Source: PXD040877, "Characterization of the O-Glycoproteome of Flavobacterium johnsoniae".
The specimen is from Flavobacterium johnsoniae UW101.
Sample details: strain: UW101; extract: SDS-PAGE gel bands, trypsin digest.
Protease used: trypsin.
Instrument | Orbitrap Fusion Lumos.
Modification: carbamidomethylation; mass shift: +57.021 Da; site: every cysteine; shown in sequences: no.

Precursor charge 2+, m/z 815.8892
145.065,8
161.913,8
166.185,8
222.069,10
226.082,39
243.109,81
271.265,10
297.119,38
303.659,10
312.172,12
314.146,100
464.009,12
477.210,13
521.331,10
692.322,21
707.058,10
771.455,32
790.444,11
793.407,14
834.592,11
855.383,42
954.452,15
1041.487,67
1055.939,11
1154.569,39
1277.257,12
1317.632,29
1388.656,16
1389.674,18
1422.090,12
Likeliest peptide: NQAYISVYDNTTNK
Estimated confidence: 0.99
Modified residues: none; Elemental formula: C70H107N19O26; Precursor mass error: +0.2 ppm; Intensity explained: 67%; From protein: YD repeat protein (Fjoh_2667, A5FDH9); Protein's organism: Flavobacterium johnsoniae; Precursor neutral mass: 1629.764 Da; Residues the ladder does not order: N1-Q2, D9-K14
Marked peaks: 314.146 (b3), 243.109 (b2), 1041.487 (y9), 855.383 (y7), 226.082 (b2-NH3), 1154.569 (y10), 297.119 (b3-NH3), 1317.632 (y11), 692.322 (y6), 954.452 (y8), 477.210 (b4)